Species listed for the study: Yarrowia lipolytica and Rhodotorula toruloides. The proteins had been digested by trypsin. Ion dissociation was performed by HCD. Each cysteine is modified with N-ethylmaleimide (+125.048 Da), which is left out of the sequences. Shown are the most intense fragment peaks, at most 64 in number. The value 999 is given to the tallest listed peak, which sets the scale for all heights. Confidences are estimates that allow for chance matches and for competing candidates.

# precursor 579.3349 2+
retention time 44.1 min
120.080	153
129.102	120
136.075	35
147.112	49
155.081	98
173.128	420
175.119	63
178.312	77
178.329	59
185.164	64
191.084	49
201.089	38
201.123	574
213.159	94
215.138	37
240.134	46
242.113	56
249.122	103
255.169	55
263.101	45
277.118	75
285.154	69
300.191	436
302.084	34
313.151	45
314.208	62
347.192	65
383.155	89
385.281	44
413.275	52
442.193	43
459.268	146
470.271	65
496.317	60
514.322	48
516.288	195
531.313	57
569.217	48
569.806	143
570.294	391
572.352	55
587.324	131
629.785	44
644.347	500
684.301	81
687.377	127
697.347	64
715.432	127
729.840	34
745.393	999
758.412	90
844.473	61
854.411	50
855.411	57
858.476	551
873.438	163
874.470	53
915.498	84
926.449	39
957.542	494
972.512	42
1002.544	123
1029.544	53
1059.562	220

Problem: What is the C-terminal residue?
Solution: R = arginine.

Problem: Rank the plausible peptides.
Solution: TVVITGAGGGLGR
Confidence in the match: confident

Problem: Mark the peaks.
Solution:
745.393  y9
201.123  b2
858.476  y10
644.347  y8
957.542  y11
300.191  b3
173.128  a2
570.294  y7-NH3
516.288  y6
459.268  y5
587.324  y7
213.159  internal VI
285.154  internal GGGL
470.271  y11-H2O++
185.164  internal VI-CO
175.119  y1
314.208  internal VIT
496.317  b5-H2O
413.275  b4
514.322  b5
385.281  a4
215.138  internal IT

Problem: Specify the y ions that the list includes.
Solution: y1, y5, y6, y7, y8, y9, y10 and y11.

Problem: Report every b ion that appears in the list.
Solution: b2, b3, b4 and b5.